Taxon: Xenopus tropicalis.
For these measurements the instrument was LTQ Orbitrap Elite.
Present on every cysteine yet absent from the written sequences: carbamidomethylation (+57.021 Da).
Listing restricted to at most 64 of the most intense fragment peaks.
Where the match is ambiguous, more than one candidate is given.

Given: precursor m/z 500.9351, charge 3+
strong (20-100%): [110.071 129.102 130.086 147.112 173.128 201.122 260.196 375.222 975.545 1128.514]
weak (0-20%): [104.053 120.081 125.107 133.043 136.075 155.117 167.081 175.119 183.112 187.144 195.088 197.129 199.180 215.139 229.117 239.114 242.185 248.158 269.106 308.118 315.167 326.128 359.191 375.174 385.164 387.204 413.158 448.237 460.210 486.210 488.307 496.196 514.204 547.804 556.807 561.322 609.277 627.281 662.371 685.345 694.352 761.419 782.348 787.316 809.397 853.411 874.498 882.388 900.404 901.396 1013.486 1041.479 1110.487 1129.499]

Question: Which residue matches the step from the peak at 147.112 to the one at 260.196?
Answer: Subtraction gives 113.084, which matches the residue mass of leucine or isoleucine (L/I) (113.084).

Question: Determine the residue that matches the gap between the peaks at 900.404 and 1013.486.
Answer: Delta = 113.082; match: leucine or isoleucine (L/I) (residue mass 113.084).

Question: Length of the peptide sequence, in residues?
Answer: 13 amino acid residues.

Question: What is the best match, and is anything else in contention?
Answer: LSGMHTLCLLDIK 99%

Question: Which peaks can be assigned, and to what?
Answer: 104.053 immonium M, 110.071 immonium H, 129.102 y1-H2O, 130.086 y1-NH3, 133.043 immonium C(cam), 147.112 y1, 173.128 a2, 183.112 b2-H2O, 187.144 internal TL-CO, 197.129 internal TL-H2O, 201.122 b2, 215.139 internal TL, 229.117 internal LD, 239.114 internal HT, 242.185 y2-H2O, 260.196 y2, 269.106 internal MH, 326.128 internal GMH, 375.174 internal TLC, 375.222 y3, 387.204 internal LCL, 413.158 internal SGMH, 488.307 y4, 547.804 y9-H2O^2+, 556.807 y9^2+, 609.277 b6-H2O, 627.281 b6, 685.345 y12-H2O^2+, 694.352 y12^2+, 761.419 y6, 874.498 y7, 882.388 b8-H2O, 900.404 b8, 901.396 b8 13C, 975.545 y8, 1013.486 b9

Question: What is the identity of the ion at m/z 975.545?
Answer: m/z 975.545 is labelled y8, which refers to the last 8 residues (TLCLLDIK), charge 1+.

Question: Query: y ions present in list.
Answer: y1, y2, y3, y4, y6, y7, y8, y9 and y12.